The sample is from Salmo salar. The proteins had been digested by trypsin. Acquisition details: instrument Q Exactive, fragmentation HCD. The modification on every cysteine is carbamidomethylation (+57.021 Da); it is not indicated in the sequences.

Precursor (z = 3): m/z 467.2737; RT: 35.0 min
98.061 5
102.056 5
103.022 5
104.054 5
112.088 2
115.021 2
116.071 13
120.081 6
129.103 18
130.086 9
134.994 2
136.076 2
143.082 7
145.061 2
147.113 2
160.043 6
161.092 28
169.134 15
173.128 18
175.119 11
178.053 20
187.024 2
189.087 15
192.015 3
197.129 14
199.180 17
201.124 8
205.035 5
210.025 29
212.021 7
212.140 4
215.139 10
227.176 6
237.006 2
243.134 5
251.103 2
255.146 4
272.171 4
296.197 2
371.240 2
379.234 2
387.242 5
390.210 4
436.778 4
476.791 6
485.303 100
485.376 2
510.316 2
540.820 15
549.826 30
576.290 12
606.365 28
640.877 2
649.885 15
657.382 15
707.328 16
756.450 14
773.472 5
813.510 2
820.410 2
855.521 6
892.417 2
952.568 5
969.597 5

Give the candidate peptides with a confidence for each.
TSIEPVVFRVPR
Confidence: secure

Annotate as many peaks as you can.
485.303 [y8++], 549.826 [y9++], 606.365 [y10++], 161.092 [a2+], 173.128 [internal SI-CO], 649.885 [y11++], 169.134 [internal PV-CO], 540.820 [y9-H2O++], 189.087 [b2+], 657.382 [y5-NH3+], 197.129 [internal PV], 756.450 [y6-NH3+], 175.119 [y1+], 215.139 [internal IE-CO], 201.124 [internal SI], 120.081 [immonium F], 476.791 [y8-NH3++], 855.521 [y7-NH3+], 387.242 [y6++], 243.134 [internal IE], 969.597 [y8+], 773.472 [y6+], 952.568 [y8-NH3+], 102.056 [immonium E], 255.146 [y2-NH3+], 436.778 [y7++], 272.171 [y2+], 371.240 [y3+], 296.197 [internal PVV], 112.088 [immonium R-NH3], 510.316 [y4-NH3+], 640.877 [y11-H2O++]

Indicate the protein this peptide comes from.
Coronin (coro7, A0ABM3EXN9), residues 810 to 821.

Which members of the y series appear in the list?
y1, y2, y3, y6, y7, y8, y9, y10 and y11.